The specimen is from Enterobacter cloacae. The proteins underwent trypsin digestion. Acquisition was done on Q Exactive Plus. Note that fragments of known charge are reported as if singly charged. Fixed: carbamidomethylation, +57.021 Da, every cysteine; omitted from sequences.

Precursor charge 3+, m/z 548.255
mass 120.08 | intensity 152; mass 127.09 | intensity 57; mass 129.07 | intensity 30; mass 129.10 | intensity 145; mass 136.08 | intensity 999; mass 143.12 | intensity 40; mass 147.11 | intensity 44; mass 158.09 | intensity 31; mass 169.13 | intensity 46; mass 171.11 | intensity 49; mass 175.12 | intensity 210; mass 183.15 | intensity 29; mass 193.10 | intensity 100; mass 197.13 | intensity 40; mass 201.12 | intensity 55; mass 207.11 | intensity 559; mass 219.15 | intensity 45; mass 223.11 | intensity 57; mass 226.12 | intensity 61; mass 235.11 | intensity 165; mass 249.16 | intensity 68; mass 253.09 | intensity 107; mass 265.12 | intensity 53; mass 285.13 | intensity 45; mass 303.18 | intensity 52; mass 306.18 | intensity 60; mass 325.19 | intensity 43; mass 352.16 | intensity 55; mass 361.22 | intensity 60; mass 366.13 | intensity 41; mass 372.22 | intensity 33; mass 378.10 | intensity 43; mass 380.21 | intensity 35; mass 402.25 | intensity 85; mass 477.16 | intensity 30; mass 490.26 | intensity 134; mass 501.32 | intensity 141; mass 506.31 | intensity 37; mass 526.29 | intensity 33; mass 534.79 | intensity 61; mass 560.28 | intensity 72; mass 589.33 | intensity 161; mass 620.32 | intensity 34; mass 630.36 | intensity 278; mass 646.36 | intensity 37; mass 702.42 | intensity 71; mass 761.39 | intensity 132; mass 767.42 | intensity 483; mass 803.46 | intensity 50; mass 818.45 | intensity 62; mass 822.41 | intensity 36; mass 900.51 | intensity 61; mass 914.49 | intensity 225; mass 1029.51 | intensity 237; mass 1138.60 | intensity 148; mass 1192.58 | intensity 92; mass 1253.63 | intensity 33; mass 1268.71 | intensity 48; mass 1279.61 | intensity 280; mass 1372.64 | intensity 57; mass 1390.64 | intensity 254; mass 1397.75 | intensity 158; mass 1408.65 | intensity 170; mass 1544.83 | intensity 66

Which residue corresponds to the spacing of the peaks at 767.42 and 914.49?
They sit 147.07 apart, and that matches phenylalanine (F) (residue mass 147.07).

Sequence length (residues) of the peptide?
A total of 13 residues.

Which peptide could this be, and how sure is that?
{"AYESYDFHEVVQR": "99%"}

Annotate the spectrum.
120.08 F immonium, 136.08 Y immonium, 158.09 y1-NH3, 175.12 y1, 207.11 a2, 235.11 b2, 285.13 FH internal, 303.18 y2, 366.13 SYD internal, 402.25 y3, 501.32 y4, 630.36 y5, 767.42 y6, 914.49 y7, 1029.51 y8, 1192.58 y9, 1279.61 y10, 1390.64 y11-H2O, 1408.65 y11

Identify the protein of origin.
Isoleucine--tRNA ligase (ileS, A0A7H8U9I7), residues 702 to 714.